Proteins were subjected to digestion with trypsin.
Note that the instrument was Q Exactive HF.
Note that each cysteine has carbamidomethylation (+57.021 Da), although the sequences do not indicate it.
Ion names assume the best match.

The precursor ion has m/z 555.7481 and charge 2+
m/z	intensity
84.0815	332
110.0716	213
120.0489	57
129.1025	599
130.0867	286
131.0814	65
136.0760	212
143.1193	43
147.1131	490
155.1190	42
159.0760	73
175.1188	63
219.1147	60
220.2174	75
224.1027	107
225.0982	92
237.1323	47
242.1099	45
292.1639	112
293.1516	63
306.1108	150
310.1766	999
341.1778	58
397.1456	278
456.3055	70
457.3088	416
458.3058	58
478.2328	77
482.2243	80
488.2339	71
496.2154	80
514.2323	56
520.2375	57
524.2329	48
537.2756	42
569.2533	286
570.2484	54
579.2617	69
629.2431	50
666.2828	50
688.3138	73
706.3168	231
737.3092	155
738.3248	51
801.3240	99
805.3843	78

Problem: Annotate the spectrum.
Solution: 147.1131 y1, 310.1766 y2, 482.2243 y4, 569.2533 y5, 706.3168 y6, 805.3843 y7, 520.2375 y9++, 159.0760 b2, 306.1108 b3, 801.3240 b8, 129.1025 y1-H2O, 130.0867 y1-NH3, 292.1639 y2-H2O, 293.1516 y2-NH3, 688.3138 y6-H2O, 488.2339 y9-CH4SO++, 524.2329 b5-H2O, 131.0814 a2, 225.0982 internal HS, 397.1456 internal HSGD, 84.0815 immonium K-NH3, 110.0716 immonium H, 136.0760 immonium Y

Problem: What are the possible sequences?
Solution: ASM[Oxidation]VHSGDYK
Estimated confidence: confident, 99%